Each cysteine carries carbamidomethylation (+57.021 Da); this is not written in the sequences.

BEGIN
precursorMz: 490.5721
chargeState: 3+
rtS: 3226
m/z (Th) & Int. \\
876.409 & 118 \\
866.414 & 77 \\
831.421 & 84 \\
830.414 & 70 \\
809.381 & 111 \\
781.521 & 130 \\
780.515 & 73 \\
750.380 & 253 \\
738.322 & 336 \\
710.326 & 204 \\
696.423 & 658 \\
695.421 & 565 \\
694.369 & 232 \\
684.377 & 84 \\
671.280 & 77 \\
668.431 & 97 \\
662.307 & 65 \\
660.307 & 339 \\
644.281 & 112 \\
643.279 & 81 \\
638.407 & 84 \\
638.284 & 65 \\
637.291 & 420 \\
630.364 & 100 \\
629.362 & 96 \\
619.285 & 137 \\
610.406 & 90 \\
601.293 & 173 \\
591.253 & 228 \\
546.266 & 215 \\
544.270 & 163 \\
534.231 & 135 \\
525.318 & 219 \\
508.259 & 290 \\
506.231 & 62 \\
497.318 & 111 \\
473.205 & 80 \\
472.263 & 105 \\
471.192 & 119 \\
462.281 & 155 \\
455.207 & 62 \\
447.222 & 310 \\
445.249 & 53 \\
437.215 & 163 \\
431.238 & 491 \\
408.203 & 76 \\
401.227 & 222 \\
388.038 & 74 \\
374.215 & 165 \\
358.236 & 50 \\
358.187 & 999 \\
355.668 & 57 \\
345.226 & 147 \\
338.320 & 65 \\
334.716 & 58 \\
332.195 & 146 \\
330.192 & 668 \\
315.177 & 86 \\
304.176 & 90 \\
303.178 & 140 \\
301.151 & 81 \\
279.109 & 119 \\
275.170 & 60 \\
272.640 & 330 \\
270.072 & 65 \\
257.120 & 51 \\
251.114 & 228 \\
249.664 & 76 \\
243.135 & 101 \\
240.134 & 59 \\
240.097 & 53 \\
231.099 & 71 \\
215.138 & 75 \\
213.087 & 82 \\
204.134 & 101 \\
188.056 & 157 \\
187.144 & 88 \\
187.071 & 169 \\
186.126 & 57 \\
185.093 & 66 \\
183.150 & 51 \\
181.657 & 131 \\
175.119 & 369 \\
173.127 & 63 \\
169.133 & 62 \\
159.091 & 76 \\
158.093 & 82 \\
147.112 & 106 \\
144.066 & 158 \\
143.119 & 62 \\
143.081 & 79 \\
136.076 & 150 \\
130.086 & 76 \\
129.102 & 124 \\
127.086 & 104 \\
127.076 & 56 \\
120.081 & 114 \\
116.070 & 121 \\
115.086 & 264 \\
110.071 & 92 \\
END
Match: EGEVHGFLGPN(deam)GAGK (prob. 99%)
Modifications: deamidation on N11
Molecular formula: C64H96N18O22
Bond coverage: 8 of 14
Order taken from the database: E1-G2, E3-L8
Peak assignments: imm H (110.071), imm F (120.081), y1-H2O+ (129.102), y1-NH3+ (130.086), y1+ (147.112), b2+ (187.071), y2+ (204.134), y6++ (272.640), y3+ (275.170), y7++ (301.151), y4+ (332.195), y5+ (447.222), b5-H2O+ (534.231), y6+ (544.270), b6-H2O+ (591.253), y7+ (601.293), b14++ (662.307), b7-H2O+ (738.322)

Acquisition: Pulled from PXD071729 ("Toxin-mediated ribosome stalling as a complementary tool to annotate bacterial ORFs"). The sample is from Mycobacterium tuberculosis H37Rv. The protease used was trypsin. Recorded on Orbitrap Eclipse.